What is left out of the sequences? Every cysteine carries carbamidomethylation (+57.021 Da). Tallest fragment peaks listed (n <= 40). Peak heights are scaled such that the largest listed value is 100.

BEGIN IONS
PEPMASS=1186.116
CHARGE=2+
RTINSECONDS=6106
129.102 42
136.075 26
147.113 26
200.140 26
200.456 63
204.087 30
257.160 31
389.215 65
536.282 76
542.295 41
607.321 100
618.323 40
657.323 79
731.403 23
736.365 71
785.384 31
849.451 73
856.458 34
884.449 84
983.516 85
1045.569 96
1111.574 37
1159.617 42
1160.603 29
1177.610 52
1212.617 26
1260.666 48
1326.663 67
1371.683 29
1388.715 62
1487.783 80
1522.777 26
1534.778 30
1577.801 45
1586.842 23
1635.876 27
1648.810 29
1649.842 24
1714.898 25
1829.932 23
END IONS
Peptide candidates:
  KGNLEDQVVQTNPVLEAFGNAK, probability 0.99
Chemical formula: C103H167N29O35
Share of listed intensity explained: 80%
Cleavages seen: 14 of 21
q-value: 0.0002
Protein match: Myosin heavy chain, muscle (GEV33_005107, A0A8J6HQ90)
Position in protein: 296-317
Organism: Tenebrio molitor
Measured neutral mass: 2370.217 Da
Annotated peaks: 129.102 = y1-H2O, 147.113 = y1, 200.140 = y2-H2O, 389.215 = y4, 536.282 = y5, 542.295 = b5, 607.321 = y6, 657.323 = b6, 736.365 = y7, 785.384 = b7, 849.451 = y8, 856.458 = a8, 884.449 = b8, 983.516 = b9, 1045.569 = y10, 1111.574 = b10, 1159.617 = y11, 1177.610 = parent-NH3 2+, 1212.617 = b11, 1260.666 = y12, 1326.663 = b12, 1371.683 = y13-NH3, 1388.715 = y13, 1487.783 = y14, 1522.777 = b14, 1586.842 = y15, 1635.876 = b15, 1714.898 = y16, 1829.932 = y17

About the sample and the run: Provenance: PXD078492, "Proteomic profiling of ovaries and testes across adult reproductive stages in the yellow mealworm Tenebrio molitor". The analysed material came from Tenebrio molitor. Experimental condition: material: ovary; time: 1 days post-eclosion. Enzyme: trypsin. Acquired on Q Exactive HF with HCD.